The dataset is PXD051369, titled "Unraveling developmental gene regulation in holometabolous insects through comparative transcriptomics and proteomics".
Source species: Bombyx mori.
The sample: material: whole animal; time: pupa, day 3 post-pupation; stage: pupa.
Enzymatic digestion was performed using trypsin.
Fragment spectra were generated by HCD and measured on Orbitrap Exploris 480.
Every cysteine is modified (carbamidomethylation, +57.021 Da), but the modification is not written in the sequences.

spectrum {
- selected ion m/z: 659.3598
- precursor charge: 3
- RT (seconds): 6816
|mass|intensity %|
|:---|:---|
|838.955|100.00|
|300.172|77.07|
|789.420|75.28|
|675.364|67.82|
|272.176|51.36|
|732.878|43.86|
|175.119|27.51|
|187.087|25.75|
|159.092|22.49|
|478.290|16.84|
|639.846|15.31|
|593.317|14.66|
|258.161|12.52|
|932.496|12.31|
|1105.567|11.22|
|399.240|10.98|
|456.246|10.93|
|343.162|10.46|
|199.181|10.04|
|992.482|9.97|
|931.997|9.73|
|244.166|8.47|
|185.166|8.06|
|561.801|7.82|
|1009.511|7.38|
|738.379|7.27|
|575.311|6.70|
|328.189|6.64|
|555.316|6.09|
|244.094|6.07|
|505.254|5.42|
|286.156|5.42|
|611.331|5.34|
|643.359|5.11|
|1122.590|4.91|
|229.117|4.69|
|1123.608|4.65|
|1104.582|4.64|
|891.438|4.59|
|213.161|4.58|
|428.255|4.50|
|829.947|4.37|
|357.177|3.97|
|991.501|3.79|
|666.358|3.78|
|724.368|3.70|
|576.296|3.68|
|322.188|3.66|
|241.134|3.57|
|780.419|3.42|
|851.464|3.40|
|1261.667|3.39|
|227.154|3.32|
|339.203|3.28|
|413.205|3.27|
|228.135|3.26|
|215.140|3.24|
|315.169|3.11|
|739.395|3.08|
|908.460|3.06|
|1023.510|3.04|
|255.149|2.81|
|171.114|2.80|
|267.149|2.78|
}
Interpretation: LWVLDAGVITSLDDFRR
Confidence: near certain
Mods: none
Chemical formula: C90H142N24O26
Mass error: +2.5 ppm
Matched intensity: 85%
Bonds covered: 13 of 16
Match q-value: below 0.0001
Observed mass: 1975.058 Da
Peak assignments:
159.092,imm. W
175.119,y1
185.166,int. VL-CO
213.161,int. VL
215.140,int. IT
228.135,int. AGV
229.117,int. LD
244.094,int. DAG
258.161,int. WV-CO
272.176,a2
286.156,int. WV
300.172,b2
328.189,int. VLD
343.162,int. DAGV
357.177,int. LDAG
399.240,b3
478.290,y3
505.254,y8++
561.801,y9++
575.311,y4-H2O
576.296,y4-NH3
593.317,y4
611.331,y10++
639.846,y11++
666.358,y12-H2O++
675.364,y12++
724.368,y13-NH3++
732.878,y13++
780.419,y14-H2O++
789.420,y14++
829.947,y15-H2O++
838.955,y15++
891.438,y7-NH3
908.460,y7
931.997,y16++
932.496,y16++ isotope
991.501,y8-H2O
992.482,y8-NH3
1009.511,y8
1104.582,y9-H2O
1105.567,y9-NH3
1122.590,y9
1261.667,y11-NH3